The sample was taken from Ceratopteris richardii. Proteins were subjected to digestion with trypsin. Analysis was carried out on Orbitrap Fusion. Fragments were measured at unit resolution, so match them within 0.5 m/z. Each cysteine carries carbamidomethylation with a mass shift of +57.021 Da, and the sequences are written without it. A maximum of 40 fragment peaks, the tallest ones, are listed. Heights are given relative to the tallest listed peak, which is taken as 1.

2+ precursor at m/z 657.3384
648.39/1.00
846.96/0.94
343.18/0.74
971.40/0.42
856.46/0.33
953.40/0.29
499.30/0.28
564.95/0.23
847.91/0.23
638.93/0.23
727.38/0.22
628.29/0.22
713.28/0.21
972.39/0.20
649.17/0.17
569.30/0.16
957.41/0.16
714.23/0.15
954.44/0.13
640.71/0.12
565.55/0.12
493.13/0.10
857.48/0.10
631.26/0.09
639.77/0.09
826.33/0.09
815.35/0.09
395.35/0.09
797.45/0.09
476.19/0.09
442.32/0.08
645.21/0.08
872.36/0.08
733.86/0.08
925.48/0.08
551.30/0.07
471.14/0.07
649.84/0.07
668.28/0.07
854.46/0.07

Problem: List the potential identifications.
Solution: EAGSLEVEGVPAR
Confidence: 0.99

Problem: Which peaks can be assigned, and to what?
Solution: precursor-H2O++ 648.39, y3+ 343.18, b10+ 971.40, y8+ 856.46, b10-H2O+ 953.40, y5+ 499.30, y7+ 727.38, y6+ 628.29, b10+ isotope 972.39, b6-H2O+ 569.30, b10-H2O+ isotope 954.44, y8+ isotope 857.48, b8+ 815.35, y4+ 442.32, b9+ 872.36, b7-H2O+ 668.28, b9-H2O+ 854.46